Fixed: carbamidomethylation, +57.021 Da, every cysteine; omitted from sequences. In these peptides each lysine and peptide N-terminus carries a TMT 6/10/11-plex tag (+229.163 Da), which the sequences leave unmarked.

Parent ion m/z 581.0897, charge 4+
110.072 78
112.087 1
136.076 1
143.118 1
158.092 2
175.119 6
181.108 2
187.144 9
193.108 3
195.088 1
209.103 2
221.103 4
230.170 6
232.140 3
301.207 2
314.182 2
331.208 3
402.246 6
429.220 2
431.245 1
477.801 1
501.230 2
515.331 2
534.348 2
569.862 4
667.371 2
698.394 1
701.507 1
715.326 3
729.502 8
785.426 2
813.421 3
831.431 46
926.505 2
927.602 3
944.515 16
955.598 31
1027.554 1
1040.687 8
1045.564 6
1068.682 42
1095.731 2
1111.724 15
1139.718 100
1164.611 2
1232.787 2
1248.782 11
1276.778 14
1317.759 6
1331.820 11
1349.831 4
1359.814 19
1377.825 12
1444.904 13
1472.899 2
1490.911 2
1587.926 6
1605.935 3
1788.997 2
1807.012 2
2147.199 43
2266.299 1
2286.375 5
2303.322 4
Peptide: AAKPELAHTLN(+0.98)GSGLAVGR (0.99)
Calculated monoisotopic mass: 2320.3269 Da
Mass error: +1.2 ppm
Bonds covered: 14 of 18
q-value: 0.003
Organism: Staphylococcus aureus
Observed mass: 2320.330 Da
Fragment annotation:
175.119  y1
232.140  y2
331.208  y3
402.246  y4
515.331  y5
831.431  y9
944.515  y10
1045.564  y11
301.207  b1
729.502  b3
955.598  b5
1068.682  b6
1139.718  b7
1276.778  b8
1377.825  b9
1490.911  b10
1605.935  b11
1807.012  b14
158.092  y1-17
314.182  y3-17
698.394  y8-18
813.421  y9-18
926.505  y10-18
1027.554  y11-18
1164.611  y12-18
1359.814  b9-18
1472.899  b10-18
1587.926  b11-18
1788.997  b14-18
701.507  a3
927.602  a5
1040.687  a6
1111.724  a7
1248.782  a8
1349.831  a9
181.108  int(AH-28)
209.103  int(AH)
110.072  imm(H)
112.087  imm(R-17)
230.170  whole tag

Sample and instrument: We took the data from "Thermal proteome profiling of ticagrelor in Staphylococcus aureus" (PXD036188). The sample is from Staphylococcus aureus. Conditions of this sample: tmt mix: ticagrelor doses and temperatures (2D thermal proteome profiling). Proteins were subjected to digestion with trypsin. MS instrument: Q Exactive.